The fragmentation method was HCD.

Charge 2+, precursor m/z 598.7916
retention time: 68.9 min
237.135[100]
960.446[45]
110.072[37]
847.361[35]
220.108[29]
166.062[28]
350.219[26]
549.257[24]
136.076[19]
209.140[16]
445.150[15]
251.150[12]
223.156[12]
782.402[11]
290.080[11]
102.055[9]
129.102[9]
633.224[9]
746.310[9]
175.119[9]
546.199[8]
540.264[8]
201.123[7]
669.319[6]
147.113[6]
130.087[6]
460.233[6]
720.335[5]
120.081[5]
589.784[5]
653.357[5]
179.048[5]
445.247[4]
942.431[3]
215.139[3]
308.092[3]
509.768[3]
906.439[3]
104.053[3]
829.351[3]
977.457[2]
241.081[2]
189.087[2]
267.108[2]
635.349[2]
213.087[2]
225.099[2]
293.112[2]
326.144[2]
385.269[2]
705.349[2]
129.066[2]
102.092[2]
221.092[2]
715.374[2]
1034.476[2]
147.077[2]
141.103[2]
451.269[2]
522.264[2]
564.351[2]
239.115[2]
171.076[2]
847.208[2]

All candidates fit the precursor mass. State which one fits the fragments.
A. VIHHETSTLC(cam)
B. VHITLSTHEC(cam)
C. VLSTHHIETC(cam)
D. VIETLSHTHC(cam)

Select B (VHITLSTHEC(cam)).

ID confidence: very high, 99%
Annotated peaks: 237.14 = b2; 960.45 = y8; 110.07 = imm. H; 847.36 = y7; 350.22 = b3; 549.26 = y9 2+; 209.14 = a2; 445.15 = y3; 251.15 = int HI; 223.16 = int HI-CO; 290.08 = y2-H2O; 102.06 = imm. E; 633.22 = y5; 746.31 = y6; 546.20 = y4; 201.12 = int LS; 589.78 = p-H2O 2+; 179.05 = y1; 445.25 = b8 2+; 942.43 = y8-H2O; 215.14 = int IT; 308.09 = y2; 509.77 = b9 2+; 829.35 = y7-H2O; 189.09 = int ST; 267.11 = int HE; 326.14 = int STH; 451.27 = b4; 564.35 = b5; 239.12 = int TH; 171.08 = int ST-H2O